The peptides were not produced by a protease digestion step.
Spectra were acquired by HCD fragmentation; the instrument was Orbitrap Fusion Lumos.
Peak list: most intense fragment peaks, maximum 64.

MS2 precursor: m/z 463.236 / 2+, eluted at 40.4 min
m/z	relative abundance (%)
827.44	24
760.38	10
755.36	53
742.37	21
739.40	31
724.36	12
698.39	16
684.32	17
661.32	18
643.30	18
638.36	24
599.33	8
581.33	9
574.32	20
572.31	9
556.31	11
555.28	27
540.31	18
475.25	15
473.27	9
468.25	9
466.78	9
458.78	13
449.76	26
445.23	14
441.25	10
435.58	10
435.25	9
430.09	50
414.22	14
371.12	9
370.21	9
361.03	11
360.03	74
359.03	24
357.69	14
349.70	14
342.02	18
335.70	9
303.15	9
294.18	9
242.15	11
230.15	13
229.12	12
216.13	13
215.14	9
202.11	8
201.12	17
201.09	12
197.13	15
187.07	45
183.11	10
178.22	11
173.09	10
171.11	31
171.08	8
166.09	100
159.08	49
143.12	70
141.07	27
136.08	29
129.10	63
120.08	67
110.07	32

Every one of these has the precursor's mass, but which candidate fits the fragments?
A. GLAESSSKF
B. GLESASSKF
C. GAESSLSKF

Candidate A. b and y ions with a match: 9 for A, 6 for B and 4 for C.

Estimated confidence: 0.99
Peak identities: y1 = 166.09 | y2 = 294.18 | y4 = 468.25 | y5 = 555.28 | y6 = 684.32 | y7 = 755.36 | b2 = 171.11 | b3 = 242.15 | b8 = 760.38 | b8-H2O = 742.37 | a2 = 143.12 | imm. F = 120.08